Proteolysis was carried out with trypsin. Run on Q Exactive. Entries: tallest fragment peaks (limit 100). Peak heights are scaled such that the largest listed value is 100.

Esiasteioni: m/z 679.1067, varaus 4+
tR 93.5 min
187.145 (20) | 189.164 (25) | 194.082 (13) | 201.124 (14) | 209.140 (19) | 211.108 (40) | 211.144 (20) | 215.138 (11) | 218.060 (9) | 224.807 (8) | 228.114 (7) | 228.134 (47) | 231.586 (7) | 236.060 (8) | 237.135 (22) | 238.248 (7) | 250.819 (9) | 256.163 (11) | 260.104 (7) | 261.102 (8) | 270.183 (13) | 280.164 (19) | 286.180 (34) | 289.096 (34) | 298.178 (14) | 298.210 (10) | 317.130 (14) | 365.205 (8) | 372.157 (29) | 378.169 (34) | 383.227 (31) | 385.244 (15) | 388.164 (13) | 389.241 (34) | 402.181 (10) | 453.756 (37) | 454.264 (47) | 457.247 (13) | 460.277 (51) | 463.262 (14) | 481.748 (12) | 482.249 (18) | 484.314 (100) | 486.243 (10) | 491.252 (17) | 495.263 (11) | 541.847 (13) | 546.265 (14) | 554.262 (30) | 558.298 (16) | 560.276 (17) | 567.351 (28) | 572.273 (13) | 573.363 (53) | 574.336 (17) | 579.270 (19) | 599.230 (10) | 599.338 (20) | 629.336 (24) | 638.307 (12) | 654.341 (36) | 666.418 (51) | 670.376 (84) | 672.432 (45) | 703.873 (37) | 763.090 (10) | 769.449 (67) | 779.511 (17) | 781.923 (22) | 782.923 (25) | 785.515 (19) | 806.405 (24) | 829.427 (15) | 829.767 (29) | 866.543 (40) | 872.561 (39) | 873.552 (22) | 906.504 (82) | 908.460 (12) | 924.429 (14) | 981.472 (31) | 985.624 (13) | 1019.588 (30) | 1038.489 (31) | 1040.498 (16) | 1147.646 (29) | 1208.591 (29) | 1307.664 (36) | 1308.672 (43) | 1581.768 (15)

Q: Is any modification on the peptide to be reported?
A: Yes, it bears a heavy SILAC label on R5, carbamidomethylation on C14 and a heavy SILAC label on R25.

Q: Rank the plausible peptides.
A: VQAER[+10.0083]PDTMLGVVC[+57.0215]GALHVADVSLR[+10.0083]
Estimated probability: 99%
Not ruled out: n/a

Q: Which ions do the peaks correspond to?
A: 211.108: b2-NH3, 228.134: b2, 270.183: int(LGV), 289.096: int(C[+57.0215]GA), 298.210: y2, 317.130: int(VC[+57.0215]G), 383.227: y11 3+, 385.244: y3, 388.164: int(VC[+57.0215]GA), 402.181: int(C[+57.0215]GAL), 453.756: y8 2+, 484.314: y4, 574.336: y11 2+, 599.338: y5, 654.341: b12 2+, 670.376: y6, 703.873: b13 2+, 769.449: y7, 781.923: y15 2+, 806.405: b7, 829.427: y23 3+, 829.767: y23 3+ isotope, 906.504: y8, 1019.588: y9, 1038.489: b9, 1147.646: y11, 1208.591: b11, 1307.664: b12, 1308.672: b12 isotope

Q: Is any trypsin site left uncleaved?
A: It has none.

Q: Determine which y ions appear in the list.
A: y2, y3, y4, y5, y6, y7, y8, y9, y11, y15 and y23.

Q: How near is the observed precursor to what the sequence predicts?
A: Theoretical m/z = 679.1061, thus error = +0.8 ppm.